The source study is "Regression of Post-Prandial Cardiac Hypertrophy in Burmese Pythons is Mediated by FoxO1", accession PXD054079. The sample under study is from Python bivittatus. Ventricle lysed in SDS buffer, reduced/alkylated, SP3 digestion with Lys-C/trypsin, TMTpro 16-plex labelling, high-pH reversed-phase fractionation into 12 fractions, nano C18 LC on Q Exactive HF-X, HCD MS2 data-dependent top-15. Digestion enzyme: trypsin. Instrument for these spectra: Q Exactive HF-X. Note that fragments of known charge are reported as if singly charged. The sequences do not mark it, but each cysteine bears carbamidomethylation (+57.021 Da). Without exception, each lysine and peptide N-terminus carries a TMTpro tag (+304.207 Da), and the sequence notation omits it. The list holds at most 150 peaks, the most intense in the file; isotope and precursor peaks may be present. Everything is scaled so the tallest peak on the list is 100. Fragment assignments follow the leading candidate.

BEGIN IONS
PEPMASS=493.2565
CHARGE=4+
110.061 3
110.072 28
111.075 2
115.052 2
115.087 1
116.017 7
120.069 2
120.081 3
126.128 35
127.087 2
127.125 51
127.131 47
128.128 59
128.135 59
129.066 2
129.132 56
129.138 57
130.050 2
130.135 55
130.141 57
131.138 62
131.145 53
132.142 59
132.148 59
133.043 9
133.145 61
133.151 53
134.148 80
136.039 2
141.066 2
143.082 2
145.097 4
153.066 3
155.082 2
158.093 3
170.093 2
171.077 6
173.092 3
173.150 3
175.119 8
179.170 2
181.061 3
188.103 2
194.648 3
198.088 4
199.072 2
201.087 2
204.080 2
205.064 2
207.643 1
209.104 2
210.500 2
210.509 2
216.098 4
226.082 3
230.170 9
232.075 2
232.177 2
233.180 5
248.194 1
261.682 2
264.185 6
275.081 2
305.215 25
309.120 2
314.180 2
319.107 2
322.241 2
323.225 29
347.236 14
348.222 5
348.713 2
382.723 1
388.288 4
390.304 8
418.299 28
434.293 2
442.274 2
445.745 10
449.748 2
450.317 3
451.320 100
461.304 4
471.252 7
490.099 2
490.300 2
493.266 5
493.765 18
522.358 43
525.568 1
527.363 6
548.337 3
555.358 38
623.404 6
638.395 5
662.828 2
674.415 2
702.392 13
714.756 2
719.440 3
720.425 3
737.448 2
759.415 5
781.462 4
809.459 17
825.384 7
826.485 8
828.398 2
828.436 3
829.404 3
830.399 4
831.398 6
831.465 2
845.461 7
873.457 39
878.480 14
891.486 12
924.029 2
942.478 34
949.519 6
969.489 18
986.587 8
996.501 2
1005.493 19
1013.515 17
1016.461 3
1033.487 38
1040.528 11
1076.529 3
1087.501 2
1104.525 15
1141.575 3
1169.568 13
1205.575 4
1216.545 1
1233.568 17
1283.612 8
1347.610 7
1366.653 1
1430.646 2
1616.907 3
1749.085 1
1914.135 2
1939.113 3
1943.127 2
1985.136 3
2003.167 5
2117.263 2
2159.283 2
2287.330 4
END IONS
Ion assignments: {"110.07": "imm(H)", "111.08": "imm(H) 13C", "126.13": "reporter", "127.13": "reporter", "127.13": "reporter", "128.13": "reporter", "128.14": "reporter", "129.13": "reporter", "129.14": "reporter", "130.14": "reporter", "130.14": "reporter", "131.14": "reporter", "131.15": "reporter", "132.14": "reporter", "132.15": "reporter", "133.04": "imm(C(cam))", "133.15": "reporter", "133.15": "reporter", "134.15": "reporter", "145.10": "internal-TA-CO", "155.08": "internal-TA-H2O", "173.09": "internal-TA", "188.10": "internal-NT-CO", "198.09": "internal-NT-H2O", "201.09": "internal-AE", "204.08": "internal-CA-CO", "205.06": "internal-M[Oxidation]G", "216.10": "internal-NT", "232.08": "internal-CA", "261.68": "y2^2", "275.08": "internal-NC", "305.22": "intact tag", "319.11": "internal-M[Oxidation]GN", "390.30": "a1", "418.30": "b1", "434.29": "y1-NH3", "451.32": "y1", "522.36": "y2", "527.36": "a2", "555.36": "b2", "623.40": "y3", "638.40": "b3-CH4SO", "702.39": "b3", "719.44": "y4-H2O", "720.43": "y4-NH3", "737.45": "y4", "759.42": "b4", "809.46": "b5-CH4SO", "845.46": "a5", "873.46": "b5", "969.49": "b6-CH4SO", "1005.49": "a6", "1016.46": "b6-NH3", "1033.49": "b6", "1040.53": "b7-CH4SO", "1076.53": "a7", "1087.50": "b7-NH3", "1104.53": "b7", "1169.57": "b8-CH4SO", "1205.58": "a8", "1216.55": "b8-NH3", "1233.57": "b8", "1283.61": "b9-CH4SO", "1347.61": "b9", "1430.65": "b10-H2O"}
Ranking:
#1 IHM[Oxidation]GNCAENTAK | 99%
Matched intensity: 79% | Cleavages seen: 11 of 11 | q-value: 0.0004 | Protein: acetyl-CoA C-acetyltransferase (ACAT1, A0A9F2R6Q9) | Precursor neutral mass: 1968.997 Da | Order not shown by the fragments: none